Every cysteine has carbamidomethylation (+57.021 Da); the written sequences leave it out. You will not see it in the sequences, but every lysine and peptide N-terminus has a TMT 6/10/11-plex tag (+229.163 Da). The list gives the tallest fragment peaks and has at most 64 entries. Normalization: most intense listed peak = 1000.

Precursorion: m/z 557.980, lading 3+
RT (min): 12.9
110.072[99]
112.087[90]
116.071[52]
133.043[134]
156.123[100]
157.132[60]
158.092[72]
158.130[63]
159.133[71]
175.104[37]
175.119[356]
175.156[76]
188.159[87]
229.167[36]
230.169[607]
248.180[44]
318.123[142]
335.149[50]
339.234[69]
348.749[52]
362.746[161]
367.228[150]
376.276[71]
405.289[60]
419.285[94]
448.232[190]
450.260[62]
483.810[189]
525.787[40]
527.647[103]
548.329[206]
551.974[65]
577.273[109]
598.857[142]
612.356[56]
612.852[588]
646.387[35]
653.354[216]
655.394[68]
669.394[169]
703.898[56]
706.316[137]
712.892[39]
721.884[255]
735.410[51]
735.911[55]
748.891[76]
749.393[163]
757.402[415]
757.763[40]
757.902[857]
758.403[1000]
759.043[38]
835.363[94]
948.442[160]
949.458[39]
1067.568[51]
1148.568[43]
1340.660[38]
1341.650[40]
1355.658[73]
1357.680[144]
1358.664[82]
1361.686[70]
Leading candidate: HKLEEELCR
Est. probability: 0.99
Alternative assignments: -
Modifications: only the fixed ones; Molecular formula: C66[13C]8H124N18[15N]2O21S; Theoretical neutral mass: 1670.9180 Da; Bond coverage: 8 of 8; Protein's organism: Gallus gallus
Matched peaks:
- y1+, 175.119
- y2+, 335.149
- y3+, 448.232
- y4+, 577.273
- y5+, 706.316
- y6+, 835.363
- y7+, 948.442
- y8++, 653.354
- b1+, 367.228
- b2++, 362.746
- b3++, 419.285
- b4++, 483.810
- b5++, 548.329
- b6++, 612.852
- b7++, 669.394
- y1-NH3+, 158.092
- y2-NH3+, 318.123
- a1+, 339.234
- precursor-H2O+++, 551.974
- imm H, 110.072
- imm R-NH3, 112.087
- imm C(cam), 133.043
- tag ion, 230.169

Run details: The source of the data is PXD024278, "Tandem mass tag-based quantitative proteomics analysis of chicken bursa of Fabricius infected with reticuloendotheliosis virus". Source species: Gallus gallus. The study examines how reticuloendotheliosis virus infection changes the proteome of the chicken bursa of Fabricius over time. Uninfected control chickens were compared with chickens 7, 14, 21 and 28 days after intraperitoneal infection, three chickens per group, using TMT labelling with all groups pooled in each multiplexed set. Experimental condition: strain: specific-pathogen-free chicken; material: bursa of Fabricius; fraction: 8. Digestion of the proteins employed trypsin. Acquisition details: instrument Q Exactive Plus, fragmentation HCD.